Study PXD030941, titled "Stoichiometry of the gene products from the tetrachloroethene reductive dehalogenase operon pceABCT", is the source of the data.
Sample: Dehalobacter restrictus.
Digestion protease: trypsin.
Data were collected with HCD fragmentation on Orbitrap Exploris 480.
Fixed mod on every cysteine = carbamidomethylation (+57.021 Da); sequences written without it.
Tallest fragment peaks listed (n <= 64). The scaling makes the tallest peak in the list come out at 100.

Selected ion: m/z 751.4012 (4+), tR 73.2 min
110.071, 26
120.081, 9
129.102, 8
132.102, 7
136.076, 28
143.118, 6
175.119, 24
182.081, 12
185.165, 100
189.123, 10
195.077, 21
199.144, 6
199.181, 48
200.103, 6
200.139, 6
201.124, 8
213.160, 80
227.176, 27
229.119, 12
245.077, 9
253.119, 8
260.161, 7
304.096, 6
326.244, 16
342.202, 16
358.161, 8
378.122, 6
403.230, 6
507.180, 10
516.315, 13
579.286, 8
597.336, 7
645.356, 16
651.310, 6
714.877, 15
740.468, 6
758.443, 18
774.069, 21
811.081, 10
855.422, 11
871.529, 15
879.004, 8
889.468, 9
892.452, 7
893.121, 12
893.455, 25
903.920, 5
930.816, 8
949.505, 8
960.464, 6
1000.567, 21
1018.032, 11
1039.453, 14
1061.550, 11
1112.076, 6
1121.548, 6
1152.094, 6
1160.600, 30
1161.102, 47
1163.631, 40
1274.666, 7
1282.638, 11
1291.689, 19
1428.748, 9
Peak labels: H immonium = 110.071 | Y immonium = 136.076 | y(1) = 175.119 | a(2) = 185.165 | int(LL-CO) = 199.181 | int(LD-CO) = 201.124 | b(2) = 213.160 | int(LL) = 227.176 | int(LD) = 229.119 | int(DE) = 245.077 | b(3) = 326.244 | int(LLD) = 342.202 | int(LDE) = 358.161 | y(3) = 403.230 | y(4) = 516.315 | y(5) = 645.356 | int(PTSHLD) = 651.310 | y(11)++ = 714.877 | y(6) = 758.443 | y(19)+++ = 774.069 | y(21)+++ = 855.422 | y(7) = 871.529 | y(22)+++ = 893.121 | y(22)+++ M+1 = 893.455 | y(23)+++ = 930.816 | y(15)++ = 949.505 | y(8) = 1000.567 | y(16)++ = 1018.032 | y(17)++ = 1061.550 | y(18)++ = 1112.076 | y(19)-NH3++ = 1152.094 | y(19)++ = 1160.600 | y(19)++ M+1 = 1161.102 | y(9) = 1163.631 | y(10)-NH3 = 1274.666 | y(21)++ = 1282.638 | y(10) = 1291.689 | y(11) = 1428.748
Possible identities:
* VLLLDEPTSHLDIQHQYELLELLDR 99%
Error: -0.1 ppm
Share of listed intensity explained: 79%
Bond coverage: 18 of 24
Protein's organism: Dehalobacter restrictus
Residues whose order the peaks leave open: V1-L2, D5-E6, L11-Q14, L23-D24